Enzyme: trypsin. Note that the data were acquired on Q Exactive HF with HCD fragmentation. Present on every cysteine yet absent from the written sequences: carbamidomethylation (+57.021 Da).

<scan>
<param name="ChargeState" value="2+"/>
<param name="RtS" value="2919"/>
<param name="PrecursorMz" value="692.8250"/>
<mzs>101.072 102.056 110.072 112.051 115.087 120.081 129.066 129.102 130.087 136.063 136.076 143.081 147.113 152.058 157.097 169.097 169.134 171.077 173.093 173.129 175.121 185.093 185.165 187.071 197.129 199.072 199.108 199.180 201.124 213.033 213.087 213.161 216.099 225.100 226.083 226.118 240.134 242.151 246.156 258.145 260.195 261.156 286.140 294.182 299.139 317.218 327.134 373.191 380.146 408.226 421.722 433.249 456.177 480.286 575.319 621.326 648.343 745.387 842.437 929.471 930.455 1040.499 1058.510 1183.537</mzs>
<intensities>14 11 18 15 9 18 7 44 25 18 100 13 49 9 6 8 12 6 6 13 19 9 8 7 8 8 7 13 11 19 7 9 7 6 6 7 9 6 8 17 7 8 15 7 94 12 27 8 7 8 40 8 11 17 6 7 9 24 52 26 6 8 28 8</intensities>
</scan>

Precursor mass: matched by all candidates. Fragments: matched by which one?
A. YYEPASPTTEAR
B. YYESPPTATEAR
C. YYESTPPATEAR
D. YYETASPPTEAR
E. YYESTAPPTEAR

B, namely YYESPPTATEAR. b and y ion matches: 6 for A, 10 for B, 8 for C, 6 for D and 8 for E.

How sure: 99%
Fragment matches:
Imm-E	102.056
Imm-Y	136.076
int SP-28	157.097
int TA	173.093
y1	175.121
int SP	185.093
int PT	199.108
y2	246.156
a2	299.139
b2	327.134
y7^2	373.191
int YES	380.146
y8^2	421.722
b3	456.177
y7	745.387
y8	842.437
y9	929.471
y10-18	1040.499
y10	1058.510